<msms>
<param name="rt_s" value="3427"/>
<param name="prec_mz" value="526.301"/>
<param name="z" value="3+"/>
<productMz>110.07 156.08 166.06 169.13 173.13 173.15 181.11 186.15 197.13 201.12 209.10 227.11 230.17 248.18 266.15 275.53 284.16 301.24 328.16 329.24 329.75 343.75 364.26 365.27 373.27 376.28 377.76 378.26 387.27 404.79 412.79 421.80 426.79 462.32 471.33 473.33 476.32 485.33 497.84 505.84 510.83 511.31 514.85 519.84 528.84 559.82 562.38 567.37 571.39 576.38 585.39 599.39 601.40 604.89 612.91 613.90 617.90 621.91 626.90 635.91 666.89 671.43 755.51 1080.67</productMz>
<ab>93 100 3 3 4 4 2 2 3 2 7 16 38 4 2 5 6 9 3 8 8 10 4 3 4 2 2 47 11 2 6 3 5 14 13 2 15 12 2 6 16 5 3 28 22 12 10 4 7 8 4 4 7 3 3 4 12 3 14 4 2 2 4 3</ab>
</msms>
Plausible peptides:
- [TMT6plex]-VK[TMT6plex]S[Phospho]PVSLTAH, good
- [TMT6plex]-VK[TMT6plex]SPVS[Phospho]LTAH, speculative
Modifications: a TMT 6/10/11-plex tag on the N-terminus, a TMT 6/10/11-plex tag on K2 and phosphorylation on S3; Formula: C62[13C]8H120N15[15N]2O21P; Protein: Retinoblastoma-like protein 1 (RBL1, P28749); Specificity: one end was not made by the enzyme
Annotated peaks (top candidate):
imm(H)	110.07
y1	156.08
internal PV-CO	169.13
internal SL-CO	173.13
internal PV	197.13
internal SL	201.12
y2-H2O	209.10
y2	227.11
whole tag	230.17
internal PVS-H2O	266.15
internal PVS	284.16
a1	301.24
y3	328.16
b1	329.24
b2^2	343.75
b3-H3PO4^2	378.26
b4-H3PO4^2	426.79
b5-H3PO4^2	476.32
b6-H3PO4^2	519.84
b6-H2O^2	559.82
b7-H3PO4^2	576.38
b8-H3PO4^2	626.90
b8-H2O^2	666.89
b3-H3PO4	755.51

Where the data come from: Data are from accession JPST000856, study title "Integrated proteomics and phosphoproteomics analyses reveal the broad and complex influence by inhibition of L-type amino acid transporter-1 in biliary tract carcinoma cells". Source organism: Homo sapiens. Conditions of this sample: strain: HuCCT1; material: biliary tract cancer cells; extract: IMAC phosphopeptide enrichment. Cleaved with trypsin. Instrument used: Q Exactive.